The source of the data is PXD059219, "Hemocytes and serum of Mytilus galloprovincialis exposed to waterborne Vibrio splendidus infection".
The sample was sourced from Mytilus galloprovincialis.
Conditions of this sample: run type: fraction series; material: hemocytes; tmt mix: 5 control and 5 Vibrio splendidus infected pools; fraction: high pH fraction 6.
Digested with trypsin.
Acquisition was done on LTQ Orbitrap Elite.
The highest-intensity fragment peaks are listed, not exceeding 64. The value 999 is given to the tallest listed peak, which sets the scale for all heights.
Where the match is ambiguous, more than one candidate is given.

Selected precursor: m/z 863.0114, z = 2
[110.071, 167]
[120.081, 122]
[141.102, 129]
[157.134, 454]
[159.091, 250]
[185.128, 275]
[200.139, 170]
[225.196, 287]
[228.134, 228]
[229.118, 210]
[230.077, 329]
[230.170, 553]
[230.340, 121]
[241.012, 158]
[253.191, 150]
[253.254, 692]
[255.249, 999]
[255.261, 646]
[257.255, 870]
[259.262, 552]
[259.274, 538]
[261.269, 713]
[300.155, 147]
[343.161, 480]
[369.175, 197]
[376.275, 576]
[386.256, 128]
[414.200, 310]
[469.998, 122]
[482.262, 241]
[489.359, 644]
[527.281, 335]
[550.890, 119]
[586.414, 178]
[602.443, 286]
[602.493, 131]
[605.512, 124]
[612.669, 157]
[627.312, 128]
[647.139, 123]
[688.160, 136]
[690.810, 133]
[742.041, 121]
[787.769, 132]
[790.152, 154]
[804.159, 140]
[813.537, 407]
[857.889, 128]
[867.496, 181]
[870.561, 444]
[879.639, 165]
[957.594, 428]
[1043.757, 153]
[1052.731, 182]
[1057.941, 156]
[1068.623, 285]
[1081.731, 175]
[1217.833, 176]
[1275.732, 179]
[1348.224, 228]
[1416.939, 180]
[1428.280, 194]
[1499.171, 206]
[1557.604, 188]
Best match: ALDNLIQSGPNLLK(tmt) 0.99
Modified residues: a TMT 6/10/11-plex tag on K14; Mass error: +2.7 ppm; Explained intensity: 31%; Bond coverage: 10 of 13; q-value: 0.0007; Protein match: RRM domain-containing protein (MGAL_10B020971, A0A8B6BZT7); Residues: 614-627; Organism: Mytilus galloprovincialis; Observed mass: 1724.008 Da
Labelled peaks: {"y2": 489.359, "y1": 376.275, "cleaved tag": 230.170, "int LDN": 343.161, "a2": 157.134, "y6": 870.561, "y7": 957.594, "y5": 813.537, "b5": 527.281, "b4": 414.200, "y3": 602.443, "y8-NH3": 1068.623, "b2": 185.128, "b3": 300.155}